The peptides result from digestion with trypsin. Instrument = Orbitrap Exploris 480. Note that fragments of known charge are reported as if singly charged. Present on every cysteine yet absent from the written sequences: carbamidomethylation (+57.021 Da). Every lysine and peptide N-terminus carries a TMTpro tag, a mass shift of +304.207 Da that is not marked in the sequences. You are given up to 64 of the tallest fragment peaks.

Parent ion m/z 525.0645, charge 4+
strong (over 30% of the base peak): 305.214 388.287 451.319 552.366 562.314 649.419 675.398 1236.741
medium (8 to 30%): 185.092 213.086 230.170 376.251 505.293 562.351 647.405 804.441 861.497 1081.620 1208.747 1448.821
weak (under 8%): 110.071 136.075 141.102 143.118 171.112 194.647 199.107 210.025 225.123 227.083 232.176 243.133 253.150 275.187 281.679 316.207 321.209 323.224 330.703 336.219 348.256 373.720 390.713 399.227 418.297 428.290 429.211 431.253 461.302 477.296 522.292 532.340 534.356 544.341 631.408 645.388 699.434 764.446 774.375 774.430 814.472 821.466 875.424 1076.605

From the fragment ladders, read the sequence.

Precursor (4+) at m/z 525.0645: neutral mass 2096.229 Da.

y ions, from the C-terminus, starting at water plus a proton (19.018):
y1 451.319: +432.301 = K(+304.21)
y2 552.366: +101.047 = T
y3 649.419: +97.053 = P
y4 764.446: +115.027 = D
y5 861.497: +97.051 = P
Beyond the last y ion, up to the whole peptide (MH+): 1235.74 = a gap of unknown composition

b series read N-terminus first; origin at a proton (1.007):
b1 376.251: +375.244 = A with the terminal +304.21
b2 505.293: +129.042 = E
b3 562.314: +57.021 = G
b4 675.398: +113.084 = L/I
b5 804.441: +129.043 = E
b6 1236.741: +432.300 = K(+304.21)
b8 1448.821: +212.080 = a gap consistent with D + P
From the last b ion to the whole peptide (MH+ - H2O): 630.40 = a gap of unknown composition

So the match is AEGLEKPDPTK, and its mass works out to 2096.230 Da. The masses do not tell L from I, so that choice is not read from the ladders.

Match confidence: very high
Peak identities:
451.319: y1
552.366: y2
649.419: y3
764.446: y4
861.497: y5
431.253: y5^2+
647.405: y6^2+
376.251: b1
505.293: b2
562.314: b3
675.398: b4
804.441: b5
1236.741: b6
1448.821: b8
534.356: y2-18
631.408: y3-18
316.207: y3-18^2+
373.720: y4-18^2+
348.256: a1
477.296: a2
1208.747: a6
143.118: int. GL-28
171.112: int. GL
185.092: int. PD-28
199.107: int. PT
213.086: int. PD
225.123: int. LE-18
243.133: int. LE
544.341: int. EK-18
562.351: int. EK
645.388: int. KPD
774.430: int. EKPD
305.214: tag ion